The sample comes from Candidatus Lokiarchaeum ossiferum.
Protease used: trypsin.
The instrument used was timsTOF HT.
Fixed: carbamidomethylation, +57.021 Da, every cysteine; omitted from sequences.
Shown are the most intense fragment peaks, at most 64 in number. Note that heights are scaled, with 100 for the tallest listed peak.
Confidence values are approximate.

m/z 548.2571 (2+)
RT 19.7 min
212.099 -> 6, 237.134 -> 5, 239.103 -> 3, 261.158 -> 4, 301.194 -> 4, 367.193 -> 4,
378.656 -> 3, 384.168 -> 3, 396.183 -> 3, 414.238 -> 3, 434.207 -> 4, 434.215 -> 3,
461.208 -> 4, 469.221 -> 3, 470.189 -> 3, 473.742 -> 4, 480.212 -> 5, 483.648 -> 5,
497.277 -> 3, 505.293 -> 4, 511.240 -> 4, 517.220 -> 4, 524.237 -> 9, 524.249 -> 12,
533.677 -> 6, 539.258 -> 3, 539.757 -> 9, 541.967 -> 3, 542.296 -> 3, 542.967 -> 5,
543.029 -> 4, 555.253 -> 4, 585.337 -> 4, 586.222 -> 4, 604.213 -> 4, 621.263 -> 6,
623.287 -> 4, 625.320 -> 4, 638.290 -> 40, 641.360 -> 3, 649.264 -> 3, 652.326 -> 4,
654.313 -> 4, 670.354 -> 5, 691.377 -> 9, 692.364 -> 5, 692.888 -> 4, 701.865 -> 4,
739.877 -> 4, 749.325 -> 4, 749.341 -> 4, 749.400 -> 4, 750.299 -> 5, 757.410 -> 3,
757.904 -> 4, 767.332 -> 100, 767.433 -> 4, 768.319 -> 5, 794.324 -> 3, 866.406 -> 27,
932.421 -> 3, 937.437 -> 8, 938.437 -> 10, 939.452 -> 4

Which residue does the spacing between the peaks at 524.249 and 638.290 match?
Measured gap 114.041 versus residue mass 114.043: a match to asparagine (N).

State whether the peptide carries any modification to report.
Modifications to report: none.

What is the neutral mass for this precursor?
1094.500 Da, calculated as (m/z − 1.00728) × 2.

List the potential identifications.
- GTAVENYDAR, firm

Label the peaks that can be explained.
212.099 b(3)-H2O, 384.168 y(6)^2+, 469.221 y(8)^2+, 511.240 y(9)-NH3^2+, 524.249 y(4), 539.258 parent-H2O^2+, 621.263 y(5)-NH3, 638.290 y(5), 749.325 y(6)-H2O, 750.299 y(6)-NH3, 767.332 y(6), 866.406 y(7), 937.437 y(8), 938.437 y(8) isotope

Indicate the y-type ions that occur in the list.
y4, y5, y6, y7 and y8.